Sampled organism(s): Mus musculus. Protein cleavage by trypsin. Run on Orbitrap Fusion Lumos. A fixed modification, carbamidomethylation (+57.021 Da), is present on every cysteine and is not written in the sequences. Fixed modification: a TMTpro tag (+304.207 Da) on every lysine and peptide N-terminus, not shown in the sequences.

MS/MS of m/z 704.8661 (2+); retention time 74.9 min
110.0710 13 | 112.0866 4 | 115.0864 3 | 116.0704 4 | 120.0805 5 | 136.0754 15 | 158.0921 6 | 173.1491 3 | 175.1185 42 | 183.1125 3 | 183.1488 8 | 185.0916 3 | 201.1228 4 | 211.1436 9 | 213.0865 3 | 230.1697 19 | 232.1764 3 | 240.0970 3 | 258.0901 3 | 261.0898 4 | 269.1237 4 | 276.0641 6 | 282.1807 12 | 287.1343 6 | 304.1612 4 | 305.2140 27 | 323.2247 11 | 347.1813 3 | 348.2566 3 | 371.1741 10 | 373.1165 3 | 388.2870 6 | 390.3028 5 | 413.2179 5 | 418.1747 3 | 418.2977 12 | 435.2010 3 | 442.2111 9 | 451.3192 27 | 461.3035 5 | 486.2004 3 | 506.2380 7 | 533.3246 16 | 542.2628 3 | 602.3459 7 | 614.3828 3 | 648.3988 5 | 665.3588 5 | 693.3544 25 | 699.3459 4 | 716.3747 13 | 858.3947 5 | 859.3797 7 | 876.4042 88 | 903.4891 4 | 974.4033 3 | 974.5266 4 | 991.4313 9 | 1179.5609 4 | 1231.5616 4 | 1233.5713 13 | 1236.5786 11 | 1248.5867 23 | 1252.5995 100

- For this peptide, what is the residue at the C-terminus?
  The residue is arginine (R).

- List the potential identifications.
  * LDCPLAMER (confidence 99%)

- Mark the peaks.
  y7: 876.4042
y1: 175.1185
intact tag: 305.2140
b3: 693.3544
b2: 533.3246
y6: 716.3747
b1: 418.2977
internal PLA: 282.1807
internal CPL: 371.1741
internal CPLA: 442.2111
y8: 991.4313
y4: 506.2380
y7-NH3: 859.3797
y2-NH3: 287.1343
y1-NH3: 158.0921
a1: 390.3028
y7-H2O: 858.3947
a3: 665.3588
internal PLAM: 413.2179
b5: 903.4891
immonium R-NH3: 112.0866
b6: 974.5266
y2: 304.1612
y6-NH3: 699.3459
y3: 435.2010
y3-NH3: 418.1747
internal DCPL: 486.2004
internal PLAME: 542.2628
y8-NH3: 974.4033
internal DCP: 373.1165

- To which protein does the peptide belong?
  Vacuolar protein sorting-associated protein 28 homolog (Vps28, Q9D1C8), residues 101 to 109.

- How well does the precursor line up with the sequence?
  theoretical_mz=704.8660; error=+0.1 ppm.

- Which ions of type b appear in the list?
  b1, b2, b3, b5 and b6.

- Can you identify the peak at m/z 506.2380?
  Assignment for m/z 506.2380: y4, i.e. the last 4 residues (AMER), charge 1+.